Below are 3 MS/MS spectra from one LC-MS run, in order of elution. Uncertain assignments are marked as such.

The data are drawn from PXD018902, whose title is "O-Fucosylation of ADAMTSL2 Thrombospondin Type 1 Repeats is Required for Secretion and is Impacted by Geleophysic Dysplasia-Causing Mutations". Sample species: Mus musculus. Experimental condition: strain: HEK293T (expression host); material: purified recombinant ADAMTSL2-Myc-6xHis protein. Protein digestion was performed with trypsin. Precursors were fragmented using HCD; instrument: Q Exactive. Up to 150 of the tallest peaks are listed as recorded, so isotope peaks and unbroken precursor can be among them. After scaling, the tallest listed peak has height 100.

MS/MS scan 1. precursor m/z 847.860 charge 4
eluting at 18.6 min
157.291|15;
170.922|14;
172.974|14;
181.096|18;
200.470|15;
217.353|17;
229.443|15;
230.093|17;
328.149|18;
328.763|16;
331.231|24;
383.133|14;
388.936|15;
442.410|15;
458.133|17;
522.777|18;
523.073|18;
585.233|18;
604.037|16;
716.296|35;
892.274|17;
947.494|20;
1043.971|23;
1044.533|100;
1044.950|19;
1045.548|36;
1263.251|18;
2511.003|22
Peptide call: QAC[+57.0215]DLQPC[+57.0215]PTEPPDDSC[+57.0215]QDQPGTNC[+57.0215]ALAIK via the M+2 peak
Confidence: 0.55
Other candidates: something else 0.45
Explained peaks:
331.231 → y3
947.494 → y9
1044.533 → y10
522.777 → y10²⁺
1043.971 → y19²⁺
716.296 → b6
458.133 → b4-NH3
328.149 → PTE internal
585.233 → PC[+57.0215]PTE internal

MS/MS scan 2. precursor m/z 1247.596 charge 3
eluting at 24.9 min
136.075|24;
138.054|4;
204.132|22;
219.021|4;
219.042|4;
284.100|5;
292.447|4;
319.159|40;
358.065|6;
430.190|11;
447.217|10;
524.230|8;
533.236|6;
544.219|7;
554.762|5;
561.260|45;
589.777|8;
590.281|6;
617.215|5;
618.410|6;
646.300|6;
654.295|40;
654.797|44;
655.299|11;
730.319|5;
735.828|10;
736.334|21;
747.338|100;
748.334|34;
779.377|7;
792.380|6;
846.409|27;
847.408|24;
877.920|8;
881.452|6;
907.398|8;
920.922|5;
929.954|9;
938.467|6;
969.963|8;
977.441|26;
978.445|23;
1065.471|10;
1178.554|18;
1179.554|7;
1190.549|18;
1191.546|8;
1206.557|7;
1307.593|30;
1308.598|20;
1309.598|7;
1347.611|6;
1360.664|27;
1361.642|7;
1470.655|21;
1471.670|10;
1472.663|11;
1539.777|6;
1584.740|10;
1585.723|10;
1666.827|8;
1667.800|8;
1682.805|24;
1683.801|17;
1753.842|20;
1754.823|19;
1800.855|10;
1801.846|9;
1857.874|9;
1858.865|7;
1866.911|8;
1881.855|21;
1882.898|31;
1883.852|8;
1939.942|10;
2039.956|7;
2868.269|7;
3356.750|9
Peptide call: RPM[+15.9949]DVYETGIEYIVAQGPTNQGLNVMVWNQN[+0.9840]GK via the M+2 peak
Confidence: 0.90
Explained peaks:
204.132 → y2
319.159 → y3
447.217 → y4
561.260 → y5
747.338 → y6
846.409 → y7
977.441 → y8
1190.549 → y10
1360.664 → y12
1800.855 → y16
1857.874 → y17
907.398 → b7
1065.471 → b9
533.236 → b9²⁺
1178.554 → b10
589.777 → b10²⁺
1307.593 → b11
654.295 → b11²⁺
1470.655 → b12
735.828 → b12²⁺
792.380 → b13²⁺
1682.805 → b14
1753.842 → b15
969.963 → b17²⁺
430.190 → y4-NH3
730.319 → y6-NH3
1585.723 → y14-NH3
920.922 → y17-NH3²⁺
2039.956 → y19-NH3
524.230 → b9-H2O²⁺
136.075 → imm Y
590.281 → b10²⁺ iso1
654.797 → b11²⁺ iso1
655.299 → b11²⁺ iso2
736.334 → b12²⁺ iso1
847.408 → y7 iso1
978.445 → y8 iso1
1179.554 → b10 iso1
1191.546 → y10 iso1
1308.598 → b11 iso1
1309.598 → b11 iso2
1471.670 → b12 iso1
1472.663 → b12 iso2
1683.801 → b14 iso1
1801.846 → y16 iso1
1858.865 → y17 iso1

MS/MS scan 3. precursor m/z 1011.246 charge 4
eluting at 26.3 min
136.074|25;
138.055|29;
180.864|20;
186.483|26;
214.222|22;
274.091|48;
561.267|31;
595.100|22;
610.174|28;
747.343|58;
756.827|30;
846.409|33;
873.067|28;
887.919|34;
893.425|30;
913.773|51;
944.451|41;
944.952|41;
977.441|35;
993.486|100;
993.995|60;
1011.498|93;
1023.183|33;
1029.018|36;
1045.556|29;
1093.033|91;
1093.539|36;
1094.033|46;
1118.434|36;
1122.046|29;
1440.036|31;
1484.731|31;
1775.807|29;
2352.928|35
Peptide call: YRRPMDVYETGIEYIVAQGPTNQGLNVMVWNQN[+0.9840]GK
Confidence: 0.45
Other candidates: YRRPMDVYETGIEYIVAQGPTNQGLNVMVWN[+0.9840]QNGK 0.15; something else 0.40
Too few site-determining ions to place the modification firmly.
Explained peaks (top candidate):
561.267 → y5
747.343 → y6
846.409 → y7
977.441 → y8
993.486 → b16²⁺
1029.018 → b17²⁺
1093.033 → b18²⁺
913.773 → b24³⁺
136.074 → imm Y
993.995 → b16²⁺ iso1
1093.539 → b18²⁺ iso1
1094.033 → b18²⁺ iso2